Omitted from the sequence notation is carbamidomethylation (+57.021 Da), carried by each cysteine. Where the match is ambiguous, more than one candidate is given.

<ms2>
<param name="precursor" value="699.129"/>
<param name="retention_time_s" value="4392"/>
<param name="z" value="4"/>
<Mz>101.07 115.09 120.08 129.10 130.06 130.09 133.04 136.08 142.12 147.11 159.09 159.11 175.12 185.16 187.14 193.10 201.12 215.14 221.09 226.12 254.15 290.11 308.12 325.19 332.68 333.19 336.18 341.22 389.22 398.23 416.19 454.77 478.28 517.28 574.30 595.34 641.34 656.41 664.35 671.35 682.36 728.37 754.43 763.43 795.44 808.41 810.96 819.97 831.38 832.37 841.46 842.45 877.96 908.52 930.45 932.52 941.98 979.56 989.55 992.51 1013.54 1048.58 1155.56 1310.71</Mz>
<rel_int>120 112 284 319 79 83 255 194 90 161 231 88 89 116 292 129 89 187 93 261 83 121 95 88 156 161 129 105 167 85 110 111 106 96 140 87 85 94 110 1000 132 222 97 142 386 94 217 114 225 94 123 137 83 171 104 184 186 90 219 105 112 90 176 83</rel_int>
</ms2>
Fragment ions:
ion	m/z
y1	147.11
y5	517.28
y6	574.30
y7	671.35
y7++	336.18
y8	831.38
y8++	416.19
y9	930.45
y11	1155.56
b5	595.34
b6	682.36
b7	795.44
b7++	398.23
b8	908.52
b8++	454.77
b9	979.56
b12	1310.71
b14++	763.43
b15++	819.97
b17++	932.52
y1-H2O	129.10
y1-NH3	130.09
y2-NH3	201.12
b6-H2O	664.35
b6-H2O++	332.68
b7-H2O++	389.22
b10-H2O	1048.58
b14-H2O++	754.43
b15-H2O++	810.96
internal PQ	226.12
internal PQV	325.19
immonium Q	101.07
immonium C(cam)	133.04
First choice: NRPQVSLLASIMKSLPQVCPGPAMAK (prob. 0.99)
Modifications: only the fixed ones | Formula: C121H209N35O34S3 | Explained intensity: 58% | Backbone bonds with an ion: 14 of 25 | Source protein: IQ domain-containing protein N (IQCN, Q9H0B3) | Protein positions: 427-452 | Measured neutral mass: 2792.487 Da

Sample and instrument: Species: Homo sapiens. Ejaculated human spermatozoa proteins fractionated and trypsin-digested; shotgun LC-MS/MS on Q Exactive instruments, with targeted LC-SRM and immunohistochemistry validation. The sample: material: ejaculated spermatozoa. Peptides were produced with trypsin as the protease. Peptide fragmentation: HCD.